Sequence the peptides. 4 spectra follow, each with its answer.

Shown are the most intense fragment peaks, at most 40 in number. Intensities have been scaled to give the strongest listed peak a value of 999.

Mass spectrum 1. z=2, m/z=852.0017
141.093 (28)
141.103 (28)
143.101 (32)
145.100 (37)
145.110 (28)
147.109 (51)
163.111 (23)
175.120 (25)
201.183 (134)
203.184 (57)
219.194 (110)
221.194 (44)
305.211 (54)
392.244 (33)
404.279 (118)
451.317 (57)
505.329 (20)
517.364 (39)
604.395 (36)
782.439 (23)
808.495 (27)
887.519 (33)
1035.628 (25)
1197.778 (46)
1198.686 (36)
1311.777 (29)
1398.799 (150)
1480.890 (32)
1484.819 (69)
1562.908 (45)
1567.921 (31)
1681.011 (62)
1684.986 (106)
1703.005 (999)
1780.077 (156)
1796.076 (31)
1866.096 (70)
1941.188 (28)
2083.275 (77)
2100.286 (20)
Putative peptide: [iTRAQ8plex]-SLYNLGGSK[iTRAQ8plex]R, probability 0.90
Theoretical neutral mass: 1701.9987 Da; Cleavages seen: 6 of 9; Species: Homo sapiens
Ions assigned: y_1 (175.12); cleaved tag (305.21); b_1 (392.24); b_2 (505.33); b_4 (782.44); y_5 (808.50); y_7 (1035.63); y_8 (1198.69); y_9 (1311.78); precursor (1703.01)

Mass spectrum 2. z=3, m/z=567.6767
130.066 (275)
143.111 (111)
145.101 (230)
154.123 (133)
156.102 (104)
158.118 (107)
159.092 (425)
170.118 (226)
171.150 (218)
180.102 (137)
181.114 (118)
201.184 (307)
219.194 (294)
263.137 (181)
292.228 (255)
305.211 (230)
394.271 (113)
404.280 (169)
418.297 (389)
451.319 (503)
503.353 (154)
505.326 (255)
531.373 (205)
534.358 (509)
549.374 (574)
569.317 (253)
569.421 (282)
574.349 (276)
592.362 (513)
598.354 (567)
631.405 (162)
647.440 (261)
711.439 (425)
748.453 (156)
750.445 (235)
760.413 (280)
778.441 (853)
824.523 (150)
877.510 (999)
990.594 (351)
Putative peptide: [iTRAQ8plex]-LSSWVLLM[Oxidation]K[iTRAQ8plex], probability 0.99
Theoretical neutral mass: 1700.0156 Da; Cleavages seen: 8 of 8; Species: Homo sapiens
Ions assigned: imm. W (159.09); cleaved tag (305.21); b_1 (418.30); y_1 (451.32); b_2 (505.33); y_2-CH4SO (534.36); b_3-H2O (574.35); b_3 (592.36); y_2 (598.35); y_3-CH4SO (647.44); y_3 (711.44); a_4 (750.45); b_4 (778.44); y_4 (824.52); b_5 (877.51); b_6 (990.59)

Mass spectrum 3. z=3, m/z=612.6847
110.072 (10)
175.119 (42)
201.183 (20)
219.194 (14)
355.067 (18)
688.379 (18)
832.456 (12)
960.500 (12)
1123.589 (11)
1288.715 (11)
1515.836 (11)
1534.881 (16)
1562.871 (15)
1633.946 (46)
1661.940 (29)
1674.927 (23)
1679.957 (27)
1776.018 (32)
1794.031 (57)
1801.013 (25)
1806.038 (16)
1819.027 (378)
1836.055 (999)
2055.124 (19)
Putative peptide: [iTRAQ8plex]-RSPTLGASNRAFVR, probability 0.90
Theoretical neutral mass: 1835.0433 Da; Cleavages seen: 4 of 13; Species: Homo sapiens
Ions assigned: y_1 (175.12); y_13(2+) (688.38); y_9-NH3 (960.50); y_12 (1288.72); a_12 (1534.88); b_12 (1562.87); a_13 (1633.95); b_13 (1661.94); precursor (1836.06)

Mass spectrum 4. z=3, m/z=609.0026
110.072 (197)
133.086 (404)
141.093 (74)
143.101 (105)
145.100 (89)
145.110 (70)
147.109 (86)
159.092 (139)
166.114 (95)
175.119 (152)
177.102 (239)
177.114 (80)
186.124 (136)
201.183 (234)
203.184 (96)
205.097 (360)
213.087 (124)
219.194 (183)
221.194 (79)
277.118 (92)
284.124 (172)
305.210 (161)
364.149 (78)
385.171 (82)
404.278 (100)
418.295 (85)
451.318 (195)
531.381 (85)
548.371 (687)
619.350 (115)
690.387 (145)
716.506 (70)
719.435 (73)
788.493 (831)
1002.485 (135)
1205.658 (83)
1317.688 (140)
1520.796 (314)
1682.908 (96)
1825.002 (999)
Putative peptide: [iTRAQ8plex]-WQAFQTLVSERR, probability 0.90
Theoretical neutral mass: 1823.9949 Da; Cleavages seen: 4 of 11; Species: Homo sapiens
Ions assigned: imm. W (159.09); y_2(2+) (166.11); y_1 (175.12); cleaved tag (305.21); b_2 (619.35); b_3 (690.39); y_11-NH3 (1317.69); precursor (1825.00)

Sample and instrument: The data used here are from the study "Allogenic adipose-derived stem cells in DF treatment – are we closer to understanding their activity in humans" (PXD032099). The sample is from Homo sapiens. The protein sample was treated with trypsin for digestion. Mass spectrometer used: Q Exactive. Peaks come from MaxQuant's processed lists, in which most multiply charged fragments are given as 1+.